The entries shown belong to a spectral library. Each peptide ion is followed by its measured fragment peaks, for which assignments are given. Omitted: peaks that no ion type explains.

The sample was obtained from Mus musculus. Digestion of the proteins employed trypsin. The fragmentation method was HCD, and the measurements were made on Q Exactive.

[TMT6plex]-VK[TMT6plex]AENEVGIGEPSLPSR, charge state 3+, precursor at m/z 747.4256
m=157.097;h=9 [VG internal], m=158.093;h=5 [y1-NH3], m=167.081;h=8 [PS-H2O internal], m=175.119;h=25 [y1], m=185.092;h=13 [PS internal], m=187.072;h=5 [GE internal], m=230.170;h=60 [cleaved tag], m=245.125;h=4 [y2-NH3],
m=280.166;h=4 [y5++], m=301.243;h=13 [a1], m=329.238;h=12 [b1], m=342.177;h=29 [y3-NH3], m=343.751;h=12 [b2++], m=359.203;h=24 [y3], m=379.270;h=10 [b3++], m=443.792;h=35 [b4++],
m=472.287;h=6 [y4], m=500.813;h=35 [b5++], m=559.318;h=6 [y5], m=565.334;h=100 [b6++], m=614.868;h=35 [b7++], m=634.869;h=5 [b8-NH3++], m=638.361;h=6 [y6-H2O], m=643.379;h=64 [b8++],
m=656.372;h=90 [y6], m=686.496;h=6 [b2], m=699.919;h=9 [b9++], m=728.431;h=12 [b10++], m=792.953;h=8 [b11++], m=793.454;h=12 [b11++ isotope], m=842.434;h=33 [y8], m=955.519;h=8 [y9],
m=1012.542;h=34 [y10], m=1111.611;h=7 [y11], m=1129.659;h=8 [b6], m=1354.699;h=5 [y13]
Conf.: 99%

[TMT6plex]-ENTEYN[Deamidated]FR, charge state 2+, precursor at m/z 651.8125
m=112.087;h=5 [immonium R-NH3], m=120.081;h=13 [immonium F], m=136.076;h=16 [immonium Y], m=157.108;h=4 [y1-H2O], m=158.092;h=20 [y1-NH3], m=175.119;h=58 [y1], m=230.170;h=13 [cleaved tag], m=304.176;h=2 [y2-H2O],
m=305.160;h=12 [y2-NH3], m=322.187;h=100 [y2], m=331.218;h=5 [a1], m=359.212;h=8 [b1], m=437.214;h=1 [y3], m=445.261;h=1 [a2], m=473.255;h=7 [b2], m=546.309;h=4 [a3],
m=574.303;h=6 [b3], m=600.278;h=2 [y4], m=675.351;h=5 [a4], m=685.335;h=2 [b4-H2O], m=703.345;h=13 [b4], m=838.410;h=2 [a5], m=866.409;h=4 [b5], m=964.418;h=1 [b6-NH3],
m=981.435;h=13 [b6]
Conf.: 99%

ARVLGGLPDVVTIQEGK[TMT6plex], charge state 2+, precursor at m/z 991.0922
m=213.087;h=20 [PD internal], m=230.171;h=100 [cleaved tag], m=312.156;h=15 [PDV internal], m=376.276;h=71 [y1], m=433.298;h=71 [y2], m=544.332;h=6 [y3-H2O], m=554.351;h=24 [b6], m=562.341;h=27 [y3],
m=667.435;h=39 [b7], m=672.389;h=6 [y4-H2O], m=673.374;h=10 [y4-NH3], m=690.399;h=21 [y4], m=803.484;h=11 [y5], m=879.515;h=72 [b9], m=904.533;h=13 [y6], m=978.584;h=12 [b10],
m=982.587;h=9 [prec-NH3++], m=1003.604;h=5 [y7], m=1077.650;h=9 [b11], m=1102.668;h=9 [y8], m=1178.699;h=5 [b12], m=1179.706;h=6 [b12 isotope], m=1314.751;h=9 [y10]
Conf.: 99%

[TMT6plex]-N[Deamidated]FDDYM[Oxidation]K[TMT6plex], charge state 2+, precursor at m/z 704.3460
m=120.081;h=3 [immonium F], m=136.076;h=3 [immonium Y], m=230.170;h=99 [cleaved tag], m=345.197;h=48 [b1], m=376.275;h=31 [y1], m=378.129;h=2 [FDD internal], m=459.312;h=18 [y2-CH4SO], m=464.272;h=10 [a2],
m=492.266;h=7 [b2], m=579.296;h=2 [a3], m=607.292;h=51 [b3], m=622.376;h=43 [y3-CH4SO], m=672.347;h=100 [prec-CH4SO++], m=722.318;h=63 [b4], m=737.403;h=27 [y4-CH4SO], m=852.433;h=3 [y5-CH4SO],
m=857.386;h=21 [a5], m=885.382;h=14 [b5], m=968.417;h=12 [b6-CH4SO], m=999.500;h=12 [y6-CH4SO]
Conf.: 99%